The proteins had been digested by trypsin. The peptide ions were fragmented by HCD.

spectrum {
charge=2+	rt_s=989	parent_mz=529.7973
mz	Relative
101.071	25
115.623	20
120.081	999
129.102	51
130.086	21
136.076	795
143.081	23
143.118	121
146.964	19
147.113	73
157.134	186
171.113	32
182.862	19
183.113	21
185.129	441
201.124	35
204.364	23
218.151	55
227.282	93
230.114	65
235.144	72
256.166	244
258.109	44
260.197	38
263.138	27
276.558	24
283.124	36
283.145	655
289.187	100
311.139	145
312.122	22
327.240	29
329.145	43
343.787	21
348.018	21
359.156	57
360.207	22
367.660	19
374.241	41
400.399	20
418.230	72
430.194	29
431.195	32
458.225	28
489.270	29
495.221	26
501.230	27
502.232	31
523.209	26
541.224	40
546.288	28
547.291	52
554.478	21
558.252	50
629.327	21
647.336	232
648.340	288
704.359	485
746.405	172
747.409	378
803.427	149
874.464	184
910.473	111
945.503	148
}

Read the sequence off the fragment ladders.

The precursor ion (m/z 529.7973, charge 2+) has a neutral mass of 1057.580 Da.

y ions: C-terminus first, starting mass water plus a proton (19.018):
y1 147.113: +128.095 = K
y2 260.197: +113.084 = L/I
y3 374.241: +114.044 = N
y4 489.270: +115.029 = D
y6 647.336: +158.066 = a gap consistent with A + S, or G + T
y7 704.359: +57.023 = G
y8 803.427: +99.068 = V
y9 874.464: +71.037 = A
y10 945.503: +71.039 = A
Intact peptide (MH+) less the final y ion: 113.08 = L/I

Starting from a proton (1.007), the b series reads from the N-terminus:
b2 185.129: +184.122 = a gap consistent with A + L/I
b3 256.166: +71.037 = A

These singly charged ions give only part of the sequence: LAAVG{158.066}DNLK. Leu and Ile weigh the same, so both are written L.

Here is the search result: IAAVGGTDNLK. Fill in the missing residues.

158.066 = GT (calculated 158.069)
Peptide mass: 1057.577 Da (calculated).

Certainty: 0.99
Peak assignments:
m/z 147.113: y1
m/z 260.197: y2
m/z 374.241: y3
m/z 489.270: y4
m/z 647.336: y6
m/z 704.359: y7
m/z 803.427: y8
m/z 874.464: y9
m/z 945.503: y10
m/z 185.129: b2
m/z 256.166: b3
m/z 129.102: y1-H2O
m/z 130.086: y1-NH3
m/z 629.327: y6-H2O
m/z 157.134: a2